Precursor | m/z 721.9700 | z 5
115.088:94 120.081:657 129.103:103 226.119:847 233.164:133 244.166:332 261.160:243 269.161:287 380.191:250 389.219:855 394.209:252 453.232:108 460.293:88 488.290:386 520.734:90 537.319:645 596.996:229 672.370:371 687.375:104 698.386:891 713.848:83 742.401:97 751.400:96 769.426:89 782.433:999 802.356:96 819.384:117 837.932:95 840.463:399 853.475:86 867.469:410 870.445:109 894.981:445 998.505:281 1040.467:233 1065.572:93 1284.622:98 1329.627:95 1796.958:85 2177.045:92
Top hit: IFQVPPGQMPN[Deamidated]GNFFAAPQPAPGAAAASKPNSTVPK
Estimated confidence: 70%
Close rivals: IFQVPPGQMPNGN[Deamidated]FFAAPQPAPGAAAASKPNSTVPK, probability 15%
Positional isomers that this scan does not fully resolve.
From protein: DnaJ homolog subfamily C member 14 (DNAJC14, Q6Y2X3)
Protein positions: 650-685
Species: Homo sapiens
Annotated peaks (best match): 782.433 is y17^2, 698.386 is y15^2, 389.219 is b3, 226.119 is internal-PQ, 120.081 is imm(F), 894.981 is y19^2, 867.469 is b8, 488.290 is b4, 244.166 is y2, 998.505 is b9, 394.209 is internal-APQP, 380.191 is internal-PPGQ, 261.160 is b2, 596.996 is y19^3, 233.164 is a2, 129.103 is y1-H2O, 742.401 is y7, 837.932 is y18-NH3^2, 460.293 is a4, 853.475 is y8-NH3

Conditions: Species of origin: Homo sapiens. Protein digestion was performed with trypsin. The data were collected using HCD fragmentation.